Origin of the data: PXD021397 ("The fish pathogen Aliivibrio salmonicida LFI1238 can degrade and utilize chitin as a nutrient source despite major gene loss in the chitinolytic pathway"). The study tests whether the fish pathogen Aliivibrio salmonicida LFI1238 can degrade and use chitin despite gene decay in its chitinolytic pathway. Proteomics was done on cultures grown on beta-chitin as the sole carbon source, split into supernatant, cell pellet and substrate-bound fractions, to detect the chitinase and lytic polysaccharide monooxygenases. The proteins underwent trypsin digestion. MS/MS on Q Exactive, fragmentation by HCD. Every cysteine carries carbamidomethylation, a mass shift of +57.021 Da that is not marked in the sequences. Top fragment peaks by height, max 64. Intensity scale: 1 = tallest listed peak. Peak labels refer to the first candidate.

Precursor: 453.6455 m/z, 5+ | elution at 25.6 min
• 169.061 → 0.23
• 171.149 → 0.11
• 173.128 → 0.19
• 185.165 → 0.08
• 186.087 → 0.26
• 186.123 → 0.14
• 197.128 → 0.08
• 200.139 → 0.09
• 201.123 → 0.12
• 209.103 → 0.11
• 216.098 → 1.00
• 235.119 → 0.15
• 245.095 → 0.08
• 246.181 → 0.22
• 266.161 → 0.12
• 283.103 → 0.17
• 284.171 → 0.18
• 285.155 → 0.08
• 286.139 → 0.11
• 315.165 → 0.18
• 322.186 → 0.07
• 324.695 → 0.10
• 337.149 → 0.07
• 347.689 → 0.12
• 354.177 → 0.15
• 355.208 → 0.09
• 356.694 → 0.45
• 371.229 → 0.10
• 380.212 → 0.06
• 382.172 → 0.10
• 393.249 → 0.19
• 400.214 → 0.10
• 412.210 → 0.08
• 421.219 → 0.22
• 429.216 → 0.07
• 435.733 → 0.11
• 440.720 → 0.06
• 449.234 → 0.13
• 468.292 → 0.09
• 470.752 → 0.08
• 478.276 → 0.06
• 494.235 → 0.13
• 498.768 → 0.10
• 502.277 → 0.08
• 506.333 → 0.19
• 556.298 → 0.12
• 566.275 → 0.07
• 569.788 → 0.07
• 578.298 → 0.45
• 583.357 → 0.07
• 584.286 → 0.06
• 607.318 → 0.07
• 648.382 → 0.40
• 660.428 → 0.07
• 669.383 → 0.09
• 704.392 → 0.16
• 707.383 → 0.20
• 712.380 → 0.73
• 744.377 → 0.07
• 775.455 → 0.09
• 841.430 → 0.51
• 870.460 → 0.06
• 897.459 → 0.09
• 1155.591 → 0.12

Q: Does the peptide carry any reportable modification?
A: Yes. Modification entry: oxidation on M17.

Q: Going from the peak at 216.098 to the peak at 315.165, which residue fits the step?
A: Subtraction gives 99.067, which matches the residue mass of valine (V) (99.068).

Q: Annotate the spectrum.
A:
* 186.087 = internal-GQ
* 197.128 = internal-VP
* 209.103 = internal-HA
* 216.098 = b2
* 235.119 = internal-PH
* 245.095 = internal-PM(ox)
* 266.161 = y2-H2O
* 284.171 = y2
* 285.155 = internal-VGQ
* 286.139 = internal-IGD
* 315.165 = b3
* 322.186 = internal-IHA
* 324.695 = y6-CH4SO++
* 355.208 = y3
* 356.694 = y6++
* 400.214 = b7++
* 412.210 = y7-NH3++
* 429.216 = internal-PM(ox)LA
* 435.733 = b8++
* 440.720 = y8-NH3++
* 449.234 = y8++
* 468.292 = y4
* 498.768 = y9++
* 556.298 = internal-PHIHA
* 566.275 = internal-PM(ox)LAH
* 569.788 = b11-NH3++
* 578.298 = b11++
* 648.382 = y6-CH4SO
* 669.383 = internal-PHIHAI
* 712.380 = y6
* 870.460 = b8
* 897.459 = y8
* 1155.591 = b11

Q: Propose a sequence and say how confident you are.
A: TNVPHIHAIGDIVGQPM(ox)LAHK (0.99)

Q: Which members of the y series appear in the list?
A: y2, y3, y4, y6, y8 and y9.